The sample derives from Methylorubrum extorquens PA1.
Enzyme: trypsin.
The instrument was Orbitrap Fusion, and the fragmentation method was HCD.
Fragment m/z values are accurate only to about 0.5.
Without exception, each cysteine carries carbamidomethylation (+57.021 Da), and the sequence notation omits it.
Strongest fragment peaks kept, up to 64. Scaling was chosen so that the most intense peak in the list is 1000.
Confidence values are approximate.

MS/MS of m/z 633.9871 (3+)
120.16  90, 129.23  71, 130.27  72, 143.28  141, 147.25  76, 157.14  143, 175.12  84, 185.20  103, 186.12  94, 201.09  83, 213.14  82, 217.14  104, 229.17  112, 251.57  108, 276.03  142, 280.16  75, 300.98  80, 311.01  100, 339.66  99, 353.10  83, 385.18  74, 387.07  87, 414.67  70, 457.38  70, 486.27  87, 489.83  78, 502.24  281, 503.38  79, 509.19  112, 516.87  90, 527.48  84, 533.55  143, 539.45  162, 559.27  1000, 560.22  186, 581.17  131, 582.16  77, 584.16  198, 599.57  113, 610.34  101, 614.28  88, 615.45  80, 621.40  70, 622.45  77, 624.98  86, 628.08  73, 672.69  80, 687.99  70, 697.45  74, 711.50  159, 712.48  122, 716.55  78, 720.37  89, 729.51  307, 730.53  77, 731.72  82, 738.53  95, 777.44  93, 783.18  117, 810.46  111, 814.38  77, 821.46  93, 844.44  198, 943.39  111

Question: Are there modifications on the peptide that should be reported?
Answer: Nope.

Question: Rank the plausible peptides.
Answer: ALDQGVMLDLDGIGPETR [near certain]

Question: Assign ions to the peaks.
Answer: 559.27 [y5]; 729.51 [y7]; 502.24 [y4]; 584.16 [b6]; 844.44 [y8]; 560.22 [y5 isotope]; 157.14 [a2 or y1-H2O]; 276.03 [y2]; 943.39 [b9]; 810.46 [b8-H2O]; 185.20 [b2]; 175.12 [y1]; 503.38 [y4 isotope]; 730.53 [y7 isotope]; 280.16 [y5++]; 697.45 [b7-H2O]; 628.08 [prec-H2O+++]

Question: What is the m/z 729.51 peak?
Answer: That peak, m/z 729.51, is y7: the last 7 residues (GIGPETR), charge 1+.